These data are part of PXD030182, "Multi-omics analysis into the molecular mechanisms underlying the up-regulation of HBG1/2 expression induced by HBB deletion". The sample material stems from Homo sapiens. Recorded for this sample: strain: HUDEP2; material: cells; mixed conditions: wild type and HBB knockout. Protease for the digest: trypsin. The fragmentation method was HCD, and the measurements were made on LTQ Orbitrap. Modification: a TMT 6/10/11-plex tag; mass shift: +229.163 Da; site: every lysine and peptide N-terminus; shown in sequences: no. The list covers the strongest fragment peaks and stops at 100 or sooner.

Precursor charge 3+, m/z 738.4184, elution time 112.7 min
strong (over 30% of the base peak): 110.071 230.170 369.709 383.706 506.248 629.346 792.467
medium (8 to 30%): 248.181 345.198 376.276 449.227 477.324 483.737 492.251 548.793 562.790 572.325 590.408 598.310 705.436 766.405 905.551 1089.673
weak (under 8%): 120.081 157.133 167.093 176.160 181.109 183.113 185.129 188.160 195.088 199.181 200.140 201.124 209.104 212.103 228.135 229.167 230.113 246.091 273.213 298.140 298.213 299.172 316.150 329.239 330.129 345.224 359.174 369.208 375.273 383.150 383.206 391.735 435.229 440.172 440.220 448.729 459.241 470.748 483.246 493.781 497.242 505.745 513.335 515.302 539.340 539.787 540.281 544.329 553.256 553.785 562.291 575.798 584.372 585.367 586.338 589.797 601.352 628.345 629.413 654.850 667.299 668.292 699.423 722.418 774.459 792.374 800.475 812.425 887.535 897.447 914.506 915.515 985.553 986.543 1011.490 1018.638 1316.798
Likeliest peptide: N[Deamidated]GGLGHMNIALLSDLTK 99%
PTMs: deamidation on N1 | Molecular formula: C91[13C]8H167N23[15N]2O29S | Theoretical neutral mass: 2212.2291 Da | Mass error: +1.9 ppm | Intensity explained: 77% | Backbone bonds with an ion: 15 of 16 | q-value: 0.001 | Organism: Homo sapiens | Precursor neutral mass: 2212.233 Da | Residues whose order the peaks leave open: none
Assigned peaks: 110.071 immonium H; 157.133 internal IA-28; 167.093 internal GH-28; 183.113 internal LS-18; 185.129 internal IA; 195.088 internal GH; 200.140 internal NI-28; 201.124 internal LS; 228.135 internal NI; 230.170 cleaved tag; 246.091 internal MN; 298.140 internal LSD-18; 298.213 internal IAL; 299.172 internal NIA; 316.150 internal LSD; 345.198 b1; 359.174 internal MNI; 376.276 y1; 383.150 internal HMN; 383.706 b6^2; 440.172 internal GHMN; 440.220 b7-18^2; 449.227 b7^2; 459.241 b3; 477.324 y2; 497.242 b8-18^2; 506.248 b8^2; 544.329 a4; 553.785 b9-18^2; 562.790 b9^2; 572.325 b4; 589.797 b10-17^2; 590.408 y3; 598.310 b10^2; 601.352 a5; 629.346 b5; 654.850 b11^2; 705.436 y4; 766.405 b6; 774.459 y5-18; 792.467 y5; 812.425 b14^2; 887.535 y6-18; 897.447 b7; 905.551 y6; 1011.490 b8; 1018.638 y7; 1089.673 y8; 1316.798 y10